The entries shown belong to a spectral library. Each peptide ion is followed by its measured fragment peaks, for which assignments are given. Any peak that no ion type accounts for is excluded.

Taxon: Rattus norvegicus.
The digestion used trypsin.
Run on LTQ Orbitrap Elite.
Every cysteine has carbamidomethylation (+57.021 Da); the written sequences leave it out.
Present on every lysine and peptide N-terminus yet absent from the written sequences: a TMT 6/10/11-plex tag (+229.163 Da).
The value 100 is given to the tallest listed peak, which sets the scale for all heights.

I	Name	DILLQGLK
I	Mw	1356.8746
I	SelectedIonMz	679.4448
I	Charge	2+
* 227.1763 6 [IL internal]
* 230.1701 100 [cleaved tag]
* 345.1972 98 [b(1)]
* 376.2755 67 [y(1)]
* 430.2862 27 [a(2)]
* 458.2811 65 [b(2)]
* 489.3609 17 [y(2)]
* 543.3691 10 [a(3)]
* 546.3815 50 [y(3)]
* 571.3653 70 [b(3)]
* 656.4515 7 [a(4)]
* 657.4161 12 [y(4)-NH3]
* 670.4387 5 [precursor-H2O²⁺]
* 670.9338 8 [precursor-NH3²⁺]
* 674.4408 42 [y(4)]
* 684.4501 46 [b(4)]
* 784.5135 5 [a(5)]
* 787.5244 40 [y(5)]
* 812.5076 28 [b(5)]
* 869.5292 19 [b(6)]
* 900.6086 31 [y(6)]
* 954.6198 4 [a(7)]
* 982.6161 8 [b(7)]
* 1013.6953 19 [y(7)]
$$$$
Confidence in the match: 99%

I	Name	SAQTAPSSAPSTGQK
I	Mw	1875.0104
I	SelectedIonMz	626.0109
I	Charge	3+
* 230.1703 53 [cleaved tag]
* 254.1136 20 [PSS-H2O internal]
* 272.1236 9 [PSS internal]
* 317.2018 10 [b(1)]
* 376.2752 33 [y(1)]
* 388.2398 9 [b(2)]
* 423.7470 17 [y(6)²⁺]
* 504.3347 12 [y(2)]
* 516.2971 17 [b(3)]
* 561.3550 29 [y(3)]
* 599.3333 21 [b(4)-H2O]
* 617.3461 44 [b(4)]
* 660.3891 11 [a(5)]
* 662.4037 28 [y(4)]
* 670.3741 13 [b(5)-H2O]
* 688.3831 100 [b(5)]
* 749.4359 30 [y(5)]
* 846.4882 61 [y(6)]
* 872.4719 14 [b(7)]
* 931.5089 9 [a(8)]
* 941.4891 14 [b(8)-H2O]
* 959.4982 16 [b(8)]
$$$$
Confidence in the match: 99%

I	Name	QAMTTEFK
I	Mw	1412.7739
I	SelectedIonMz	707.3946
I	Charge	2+
* 120.0808 3 [imm(F)]
* 230.1701 100 [cleaved tag]
* 330.2339 20 [a(1)]
* 358.2288 45 [b(1)]
* 376.2757 34 [y(1)]
* 401.2714 9 [a(2)]
* 429.2656 33 [b(2)]
* 523.3437 25 [y(2)]
* 532.3102 6 [a(3)]
* 560.3058 22 [b(3)]
* 633.3563 5 [a(4)]
* 643.3459 4 [b(4)-H2O]
* 652.3874 15 [y(3)]
* 661.3531 13 [b(4)]
* 698.3898 5 [precursor-H2O²⁺]
* 698.8827 9 [precursor-NH3²⁺]
* 753.4327 15 [y(4)]
* 762.4008 7 [b(5)]
* 854.4830 19 [y(5)]
* 873.4351 4 [b(6)-H2O]
* 891.4457 20 [b(6)]
* 985.5230 15 [y(6)]
* 1010.5196 3 [a(7)]
* 1038.5140 6 [b(7)]
* 1056.5621 25 [y(7)]
$$$$
Confidence in the match: 99%

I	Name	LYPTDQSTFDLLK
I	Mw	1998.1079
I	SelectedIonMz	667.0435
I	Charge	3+
* 120.0808 48 [imm(F)]
* 230.1699 53 [cleaved tag]
* 343.2549 25 [b(1)]
* 376.2751 100 [y(1)]
* 489.3591 66 [y(2)]
* 506.3170 59 [b(2)]
* 602.4465 20 [y(3)]
* 704.4269 26 [b(4)]
* 717.4708 33 [y(4)]
* 819.4567 29 [b(5)]
* 947.5126 13 [b(6)]
$$$$
Confidence in the match: 99%

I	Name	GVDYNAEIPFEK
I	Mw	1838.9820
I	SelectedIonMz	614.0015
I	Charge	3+
* 102.0549 17 [imm(E)]
* 120.0806 48 [imm(F)]
* 136.0757 39 [imm(Y)]
* 230.1701 100 [cleaved tag]
* 358.2654 6 [a(2)]
* 375.2230 29 [y(4)²⁺]
* 376.2760 59 [y(1)]
* 386.2611 9 [b(2)]
* 501.2873 67 [b(3)]
* 505.3176 44 [y(2)]
* 636.3589 11 [a(4)]
* 652.3870 44 [y(3)]
* 664.3502 30 [b(4)]
* 749.4395 81 [y(4)]
* 778.3933 56 [b(5)]
* 849.4289 30 [b(6)]
* 950.4834 20 [a(7)]
* 978.4724 61 [b(7)]
$$$$
Confidence in the match: 99%